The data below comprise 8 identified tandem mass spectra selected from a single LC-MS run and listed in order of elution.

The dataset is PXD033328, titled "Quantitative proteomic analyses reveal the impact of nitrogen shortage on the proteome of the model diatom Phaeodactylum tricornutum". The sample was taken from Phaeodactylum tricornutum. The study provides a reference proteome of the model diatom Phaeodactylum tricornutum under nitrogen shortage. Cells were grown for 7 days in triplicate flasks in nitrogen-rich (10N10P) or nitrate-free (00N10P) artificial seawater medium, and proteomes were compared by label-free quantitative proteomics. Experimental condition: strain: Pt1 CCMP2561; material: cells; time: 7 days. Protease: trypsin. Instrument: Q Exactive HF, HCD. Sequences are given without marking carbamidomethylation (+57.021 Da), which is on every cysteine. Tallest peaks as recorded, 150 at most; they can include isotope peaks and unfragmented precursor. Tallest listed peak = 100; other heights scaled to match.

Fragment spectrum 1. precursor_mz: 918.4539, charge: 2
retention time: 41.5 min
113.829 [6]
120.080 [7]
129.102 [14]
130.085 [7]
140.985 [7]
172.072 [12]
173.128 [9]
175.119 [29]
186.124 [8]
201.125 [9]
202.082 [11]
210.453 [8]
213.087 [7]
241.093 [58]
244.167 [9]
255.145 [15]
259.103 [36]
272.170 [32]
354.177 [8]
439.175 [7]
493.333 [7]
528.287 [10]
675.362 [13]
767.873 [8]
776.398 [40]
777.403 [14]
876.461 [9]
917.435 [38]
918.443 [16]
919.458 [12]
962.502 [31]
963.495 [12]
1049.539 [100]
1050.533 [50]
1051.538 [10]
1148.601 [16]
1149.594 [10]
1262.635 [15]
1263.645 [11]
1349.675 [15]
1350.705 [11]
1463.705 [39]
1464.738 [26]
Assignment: GNSINSNVSSVTFQQPR with an M+1 precursor (99%)
Matched intensity: 73%
Bond coverage: 13 of 16
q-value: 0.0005
Observed mass: 1834.893 Da (M+1 peak)
Annotated peaks:
y9 1049.54
b3-H2O 241.09
y9 13C 1050.53
y6 776.40
y13 1463.71
b3 259.10
y2 272.17
y8 962.50
y1 175.12
y10 1148.60
y11 1262.64
y2-NH3 255.15
y12 1349.68
y6 13C 777.40
y5 675.36
b2 172.07
y11 13C 1263.65
internal-NS 202.08
y9 13C2 1051.54
y4 528.29
internal-SI 201.13
internal-SI-CO 173.13
b4-H2O 354.18
imm F 120.08

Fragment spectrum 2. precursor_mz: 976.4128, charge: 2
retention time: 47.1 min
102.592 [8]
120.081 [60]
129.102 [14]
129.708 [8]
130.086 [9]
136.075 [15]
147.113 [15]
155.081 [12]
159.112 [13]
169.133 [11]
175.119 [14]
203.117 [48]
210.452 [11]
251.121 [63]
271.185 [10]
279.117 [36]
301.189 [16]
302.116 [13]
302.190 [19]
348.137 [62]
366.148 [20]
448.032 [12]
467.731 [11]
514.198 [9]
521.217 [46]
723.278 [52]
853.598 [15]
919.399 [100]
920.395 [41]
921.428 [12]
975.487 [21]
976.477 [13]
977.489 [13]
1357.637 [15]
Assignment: FMSVSSTYEPVSDGSDDK with an M+1 precursor (90%)
Matched intensity: 64%
Bond coverage: 6 of 17
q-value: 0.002
Observed mass: 1950.811 Da (M+1 peak)
Annotated peaks:
y9 919.40
a2 251.12
b3-H2O 348.14
imm F 120.08
y7 723.28
y5 521.22
y9 13C 920.40
b2 279.12
b3 366.15
y1 147.11
imm Y 136.08
y1-H2O 129.10
y1-NH3 130.09

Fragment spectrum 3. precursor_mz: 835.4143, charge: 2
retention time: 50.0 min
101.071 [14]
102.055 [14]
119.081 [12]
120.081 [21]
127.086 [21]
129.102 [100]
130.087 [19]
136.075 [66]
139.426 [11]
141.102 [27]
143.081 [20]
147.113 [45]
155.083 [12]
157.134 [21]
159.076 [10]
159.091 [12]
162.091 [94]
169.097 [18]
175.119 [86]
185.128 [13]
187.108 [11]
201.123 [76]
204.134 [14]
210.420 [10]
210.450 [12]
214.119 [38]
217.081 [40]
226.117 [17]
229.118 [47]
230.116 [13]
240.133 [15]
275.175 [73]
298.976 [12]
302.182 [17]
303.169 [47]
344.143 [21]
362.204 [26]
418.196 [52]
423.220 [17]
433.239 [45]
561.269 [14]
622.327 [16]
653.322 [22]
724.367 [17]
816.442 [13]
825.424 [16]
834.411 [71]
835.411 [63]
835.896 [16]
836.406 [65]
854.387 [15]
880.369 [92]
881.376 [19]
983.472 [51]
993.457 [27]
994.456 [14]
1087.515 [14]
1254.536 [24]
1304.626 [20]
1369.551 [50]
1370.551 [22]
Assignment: DLDTQLSATAGYAGGTK with an M+1 precursor (98%)
Matched intensity: 30%
Bond coverage: 9 of 16
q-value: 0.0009
Observed mass: 1668.814 Da (M+1 peak)
Annotated peaks:
y1-H2O 129.10
a2 201.12
imm Y 136.08
y11 983.47
b2 229.12
y5 433.24
y1 147.11
y4 362.20
y7 653.32
b3 344.14
y1-NH3 130.09
y8 724.37
y9 825.42
imm Q 101.07

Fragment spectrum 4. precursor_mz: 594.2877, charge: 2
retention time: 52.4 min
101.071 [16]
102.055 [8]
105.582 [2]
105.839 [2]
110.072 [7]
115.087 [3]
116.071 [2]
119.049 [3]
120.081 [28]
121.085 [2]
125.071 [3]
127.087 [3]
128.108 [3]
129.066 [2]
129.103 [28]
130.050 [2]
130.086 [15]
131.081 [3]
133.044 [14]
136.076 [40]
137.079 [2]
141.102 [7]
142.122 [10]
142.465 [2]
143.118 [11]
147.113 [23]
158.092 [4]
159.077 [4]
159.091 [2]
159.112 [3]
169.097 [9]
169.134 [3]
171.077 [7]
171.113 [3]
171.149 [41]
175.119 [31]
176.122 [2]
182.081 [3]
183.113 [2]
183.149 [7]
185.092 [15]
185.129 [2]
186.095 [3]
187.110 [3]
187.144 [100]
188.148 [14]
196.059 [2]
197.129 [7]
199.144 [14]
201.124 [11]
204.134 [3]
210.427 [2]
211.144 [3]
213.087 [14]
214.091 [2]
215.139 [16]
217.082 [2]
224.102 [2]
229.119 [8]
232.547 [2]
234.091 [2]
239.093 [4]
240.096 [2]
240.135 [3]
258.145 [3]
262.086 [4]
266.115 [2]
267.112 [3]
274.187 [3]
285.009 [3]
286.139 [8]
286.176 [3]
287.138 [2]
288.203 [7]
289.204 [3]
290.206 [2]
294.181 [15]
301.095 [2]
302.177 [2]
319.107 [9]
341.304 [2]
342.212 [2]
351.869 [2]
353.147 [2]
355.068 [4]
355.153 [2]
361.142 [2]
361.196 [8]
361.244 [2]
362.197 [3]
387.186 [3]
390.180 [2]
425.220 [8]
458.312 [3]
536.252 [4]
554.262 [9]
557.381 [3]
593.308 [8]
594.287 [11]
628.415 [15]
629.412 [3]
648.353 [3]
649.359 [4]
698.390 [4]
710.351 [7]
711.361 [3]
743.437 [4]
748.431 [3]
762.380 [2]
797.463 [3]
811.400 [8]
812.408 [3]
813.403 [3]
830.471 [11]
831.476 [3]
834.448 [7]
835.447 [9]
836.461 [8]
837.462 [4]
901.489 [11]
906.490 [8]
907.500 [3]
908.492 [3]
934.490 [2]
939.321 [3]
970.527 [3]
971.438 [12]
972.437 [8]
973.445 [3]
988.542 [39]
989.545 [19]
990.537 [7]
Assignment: TICTGVEMFK with an M+2 precursor (99%)
Matched intensity: 37%
Bond coverage: 7 of 9
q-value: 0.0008
Observed mass: 1186.561 Da (M+2 peak)
Annotated peaks:
a2 187.14
imm F 120.08
y1-H2O 129.10
y1 147.11
b2 215.14
y1-NH3 130.09
y2 294.18
a2 13C 188.15
imm C(cam) 133.04
y8 971.44
y4 554.26
internal-CTG 319.11
imm E 102.06
y7 811.40
y8 13C 972.44
internal-GVE 286.14
y3 425.22
y6 710.35
b2-H2O 197.13
y4-H2O 536.25
y7 13C 812.41
internal-TGVE 387.19
internal-TGV 258.15
internal-TGV-H2O 240.14
y8 13C2 973.45
internal-CTG-H2O 301.10
imm F 13C 121.09

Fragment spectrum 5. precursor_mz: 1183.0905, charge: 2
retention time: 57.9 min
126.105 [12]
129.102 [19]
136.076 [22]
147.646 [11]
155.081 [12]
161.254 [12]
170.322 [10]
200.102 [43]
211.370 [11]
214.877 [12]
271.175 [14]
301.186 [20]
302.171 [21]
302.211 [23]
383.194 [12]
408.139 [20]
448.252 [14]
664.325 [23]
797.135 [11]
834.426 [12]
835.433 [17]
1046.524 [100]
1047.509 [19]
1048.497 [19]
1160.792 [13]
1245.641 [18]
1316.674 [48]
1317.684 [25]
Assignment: AGAVTQDEYLAAKPDAVSEFGPK with an M+1 precursor (90%)
Matched intensity: 74%
Bond coverage: 8 of 22
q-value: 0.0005
Observed mass: 2364.166 Da (M+1 peak)
Annotated peaks:
y10 1046.52
y13 1316.67
b3 200.10
y13 13C 1317.68
y6 664.33
imm Y 136.08
internal-DEY 408.14
y3 301.19
b10 1048.50
y1-H2O 129.10
y12 1245.64
y8 13C 835.43
internal-AAK 271.18
y4 448.25
internal-PDAV 383.19
internal-GP 155.08
y8 834.43

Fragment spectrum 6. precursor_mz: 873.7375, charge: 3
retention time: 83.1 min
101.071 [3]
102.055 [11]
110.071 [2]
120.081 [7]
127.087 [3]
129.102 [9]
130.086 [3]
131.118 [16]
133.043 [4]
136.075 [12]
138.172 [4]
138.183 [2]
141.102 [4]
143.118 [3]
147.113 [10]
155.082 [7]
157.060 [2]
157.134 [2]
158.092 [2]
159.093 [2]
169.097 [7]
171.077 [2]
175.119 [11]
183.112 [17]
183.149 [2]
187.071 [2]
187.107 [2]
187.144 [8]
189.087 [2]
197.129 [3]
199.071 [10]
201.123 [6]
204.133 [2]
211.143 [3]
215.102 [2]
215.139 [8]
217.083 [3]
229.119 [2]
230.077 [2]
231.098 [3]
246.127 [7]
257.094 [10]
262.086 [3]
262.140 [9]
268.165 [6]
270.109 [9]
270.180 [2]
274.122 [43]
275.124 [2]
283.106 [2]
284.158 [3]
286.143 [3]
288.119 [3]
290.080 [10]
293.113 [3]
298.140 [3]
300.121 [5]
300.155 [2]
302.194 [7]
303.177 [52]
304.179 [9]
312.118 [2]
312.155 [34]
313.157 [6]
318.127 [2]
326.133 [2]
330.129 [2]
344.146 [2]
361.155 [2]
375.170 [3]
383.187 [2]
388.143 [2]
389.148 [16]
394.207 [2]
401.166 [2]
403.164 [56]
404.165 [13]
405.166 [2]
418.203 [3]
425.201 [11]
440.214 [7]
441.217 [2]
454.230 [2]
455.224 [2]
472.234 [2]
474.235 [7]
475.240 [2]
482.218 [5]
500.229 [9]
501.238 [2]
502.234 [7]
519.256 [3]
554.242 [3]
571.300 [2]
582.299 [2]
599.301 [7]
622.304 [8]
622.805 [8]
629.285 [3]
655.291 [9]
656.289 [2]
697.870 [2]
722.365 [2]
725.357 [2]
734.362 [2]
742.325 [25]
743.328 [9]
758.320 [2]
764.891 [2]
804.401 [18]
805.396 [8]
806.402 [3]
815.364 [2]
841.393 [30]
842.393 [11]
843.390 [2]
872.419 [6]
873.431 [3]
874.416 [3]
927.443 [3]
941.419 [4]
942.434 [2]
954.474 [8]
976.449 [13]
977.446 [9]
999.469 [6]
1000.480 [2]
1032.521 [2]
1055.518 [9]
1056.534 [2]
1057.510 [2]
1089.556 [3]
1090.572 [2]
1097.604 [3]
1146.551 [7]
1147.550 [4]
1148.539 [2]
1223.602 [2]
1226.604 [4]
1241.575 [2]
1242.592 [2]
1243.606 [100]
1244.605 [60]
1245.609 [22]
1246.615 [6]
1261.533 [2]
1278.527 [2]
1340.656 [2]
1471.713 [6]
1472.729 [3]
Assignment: VGLDDVYEGNSEVDATIVSTEYDK with an M+1 precursor (95%)
Matched intensity: 22%
Bond coverage: 14 of 23
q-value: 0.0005
Observed mass: 2618.191 Da (M+1 peak)
Annotated peaks:
y7 841.39
y6 742.33
imm Y 136.08
y3 425.20
imm E 102.06
y7 13C 842.39
y1 147.11
y2 262.14
a2 129.10
y9 1055.52
y6 13C 743.33
b5 500.23
y5 655.29
internal-DAT-H2O 270.11
y8 954.47
b6 599.30
b5-H2O 482.22
y1-NH3 130.09
y4 554.24
y9-H2O 2+ 519.26
internal-DAT 288.12
y5 13C 656.29
y7 13C2 843.39
b12-NH3 1261.53
y12 1340.66
b12 1278.53
internal-GLDD 401.17
y11 1241.58
internal-DDV 330.13
internal-STE 318.13
b3 270.18
internal-LDD 344.15
b5 13C 501.24
internal-EGNS 388.14

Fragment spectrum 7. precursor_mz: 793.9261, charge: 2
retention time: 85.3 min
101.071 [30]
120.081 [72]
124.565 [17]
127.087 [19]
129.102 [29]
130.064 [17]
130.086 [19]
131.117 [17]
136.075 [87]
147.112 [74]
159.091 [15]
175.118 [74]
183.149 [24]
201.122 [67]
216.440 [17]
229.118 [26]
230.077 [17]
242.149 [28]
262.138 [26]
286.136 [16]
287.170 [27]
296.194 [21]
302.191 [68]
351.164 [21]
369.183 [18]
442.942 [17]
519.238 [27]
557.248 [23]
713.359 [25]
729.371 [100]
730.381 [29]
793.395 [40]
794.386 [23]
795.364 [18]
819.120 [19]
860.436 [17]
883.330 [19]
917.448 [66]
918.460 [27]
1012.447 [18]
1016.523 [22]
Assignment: VTLQQVGDILGAEDK with an M+1 precursor (99%)
Matched intensity: 35%
Bond coverage: 7 of 14
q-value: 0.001
Observed mass: 1585.838 Da (M+1 peak)
Annotated peaks:
y1 147.11
b2 201.12
y9 917.45
imm Q 101.07
y1-H2O 129.10
internal-LGA 242.15
y9 13C 918.46
y5 519.24
y2 262.14
y10 1016.52
b3-H2O 296.19
y1-NH3 130.09
y8 860.44
internal-GDI 286.14

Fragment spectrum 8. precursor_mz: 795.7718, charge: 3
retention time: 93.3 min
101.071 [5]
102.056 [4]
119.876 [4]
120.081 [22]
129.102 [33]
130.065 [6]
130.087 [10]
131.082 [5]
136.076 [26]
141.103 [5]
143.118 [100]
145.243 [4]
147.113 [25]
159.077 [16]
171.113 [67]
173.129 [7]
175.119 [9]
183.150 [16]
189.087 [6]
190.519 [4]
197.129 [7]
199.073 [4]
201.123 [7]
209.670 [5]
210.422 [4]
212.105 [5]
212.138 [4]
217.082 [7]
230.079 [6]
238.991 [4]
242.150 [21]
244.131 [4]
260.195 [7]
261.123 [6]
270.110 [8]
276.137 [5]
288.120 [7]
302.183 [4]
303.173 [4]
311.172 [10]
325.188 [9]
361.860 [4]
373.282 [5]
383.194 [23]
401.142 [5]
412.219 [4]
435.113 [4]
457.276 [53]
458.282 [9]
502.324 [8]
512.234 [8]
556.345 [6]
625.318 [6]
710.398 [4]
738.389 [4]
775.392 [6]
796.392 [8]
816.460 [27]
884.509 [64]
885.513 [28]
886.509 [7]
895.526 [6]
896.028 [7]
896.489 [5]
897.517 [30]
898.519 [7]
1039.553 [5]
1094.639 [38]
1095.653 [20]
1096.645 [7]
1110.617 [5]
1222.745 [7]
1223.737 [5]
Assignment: GLASEASGVQLM[Oxidation]KPIPGLDELLK with an M+3 precursor (90%)
Matched intensity: 58%
Bond coverage: 9 of 22
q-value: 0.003
Observed mass: 2384.294 Da (M+3 peak)
Annotated peaks:
a2 143.12
b2 171.11
y8 884.51
y10 1094.64
y1-H2O 129.10
y8 13C 885.51
y1 147.11
internal-PGLD 383.19
b3 242.15
internal-AS 159.08
y1-NH3 130.09
b4-H2O 311.17
y4 502.32
internal-ASE-H2O 270.11
internal-PGLDE 512.23
y8 13C2 886.51
internal-ASE 288.12
y2 260.20
y11 1222.75
internal-SE 217.08
internal-SE-CO 189.09
internal-PGLDEL 625.32
internal-M[Oxidation]K 276.14
y11 13C 1223.74
y3 373.28
imm Q 101.07
internal-AS-CO 131.08
internal-SE-H2O 199.07
internal-SGV 244.13
imm E 102.06